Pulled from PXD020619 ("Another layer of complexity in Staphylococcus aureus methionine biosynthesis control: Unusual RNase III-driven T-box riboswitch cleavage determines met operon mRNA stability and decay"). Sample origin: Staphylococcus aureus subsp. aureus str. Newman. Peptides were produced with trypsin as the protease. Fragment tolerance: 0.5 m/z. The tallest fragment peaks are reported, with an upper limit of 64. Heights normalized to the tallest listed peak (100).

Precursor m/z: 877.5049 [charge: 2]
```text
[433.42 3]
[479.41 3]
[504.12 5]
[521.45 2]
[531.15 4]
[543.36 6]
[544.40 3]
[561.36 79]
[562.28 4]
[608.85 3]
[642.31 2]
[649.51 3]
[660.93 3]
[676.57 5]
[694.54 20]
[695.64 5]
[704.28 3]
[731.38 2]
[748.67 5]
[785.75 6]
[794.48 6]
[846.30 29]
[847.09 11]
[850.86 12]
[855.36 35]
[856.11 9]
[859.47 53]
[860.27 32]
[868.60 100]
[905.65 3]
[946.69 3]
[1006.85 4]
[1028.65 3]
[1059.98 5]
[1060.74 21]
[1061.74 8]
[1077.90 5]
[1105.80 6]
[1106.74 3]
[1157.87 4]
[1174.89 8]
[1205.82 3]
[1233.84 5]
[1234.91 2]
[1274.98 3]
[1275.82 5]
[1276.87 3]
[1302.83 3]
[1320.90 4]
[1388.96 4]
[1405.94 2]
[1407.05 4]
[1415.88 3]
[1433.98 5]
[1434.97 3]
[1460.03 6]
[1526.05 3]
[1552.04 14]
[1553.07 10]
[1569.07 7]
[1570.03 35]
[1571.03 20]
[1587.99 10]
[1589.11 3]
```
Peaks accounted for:
b4	479.41
y4	521.45
y5	649.51
b6-H2O	676.57
b6	694.54
b6 iso1	695.64
y6	748.67
precursor-H2O(2+)	868.60
b8	905.65
y8-NH3	946.69
y9	1060.74
y9 iso1	1061.74
b10	1105.80
b10 iso1	1106.74
y10-NH3	1157.87
y10	1174.89
a11	1205.82
b11	1233.84
b11 iso1	1234.91
y11	1275.82
y11 iso1	1276.87
b12-H2O	1302.83
b12	1320.90
y12	1388.96
a13	1405.94
b13-H2O	1415.88
b13	1433.98
b13 iso1	1434.97
y13	1460.03
b14-H2O	1552.04
b14-H2O iso1	1553.07
b14	1570.03
y14	1587.99
y14 iso1	1589.11
Proposed peptide: R(+10.01)QAITNPNTVQSIK(+8.01)R(+10.01), near certain, 99%
Modifications: a heavy SILAC label on R1, a heavy SILAC label on K14 and a heavy SILAC label on R15; Chemical formula: C54[13C]18H128N16[15N]10O23; Theoretical neutral mass: 1752.9953 Da; Bond coverage: 13 of 14; Protein: Chaperone protein DnaK (dnaK, A6QHC3); Protein's organism: Staphylococcus aureus; Observed mass: 1752.995 Da